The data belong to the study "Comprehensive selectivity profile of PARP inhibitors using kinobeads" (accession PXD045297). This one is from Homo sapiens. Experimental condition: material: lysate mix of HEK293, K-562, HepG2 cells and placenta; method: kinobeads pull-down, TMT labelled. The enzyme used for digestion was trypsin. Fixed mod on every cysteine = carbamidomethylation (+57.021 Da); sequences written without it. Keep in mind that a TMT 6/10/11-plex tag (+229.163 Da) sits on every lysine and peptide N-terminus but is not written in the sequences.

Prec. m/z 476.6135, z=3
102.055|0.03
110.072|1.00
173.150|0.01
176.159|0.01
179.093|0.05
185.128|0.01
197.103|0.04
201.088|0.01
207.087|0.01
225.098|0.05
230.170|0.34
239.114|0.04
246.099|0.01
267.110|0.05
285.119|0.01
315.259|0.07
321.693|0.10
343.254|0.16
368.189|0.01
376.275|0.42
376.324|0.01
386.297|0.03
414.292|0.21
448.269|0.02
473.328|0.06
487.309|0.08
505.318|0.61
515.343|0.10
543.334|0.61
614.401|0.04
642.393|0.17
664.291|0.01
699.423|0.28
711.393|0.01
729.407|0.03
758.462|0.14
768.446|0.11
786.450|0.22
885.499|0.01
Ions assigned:
376.28,y1
505.32,y2
321.69,y3^2+
729.41,y4
885.50,y6
343.25,b1
414.29,b2
543.33,b3
699.42,b5
786.45,b6
487.31,y2-H2O
711.39,y4-H2O
768.45,b6-H2O
315.26,a1
386.30,a2
515.34,a3
758.46,a6
197.10,int(SH-CO)
201.09,int(AE)
207.09,int(SH-H2O)
225.10,int(SH)
239.11,int(HE-CO)
267.11,int(HE)
102.06,imm E
110.07,imm H
230.17,intact tag
Potential peptides:
- LAEVGSHEK [confident, 99%]
Theoretical neutral mass: 1426.8186 Da
Precursor mass error: +0.1 ppm
Intensity explained: 92%
Bonds covered: 7 of 8
Protein match: Membrane-associated tyrosine- and threonine-specific cdc2-inhibitory kinase (PKMYT1, Q99640)
Position in protein: 155-163
Organism: Homo sapiens
Precursor neutral mass: 1426.819 Da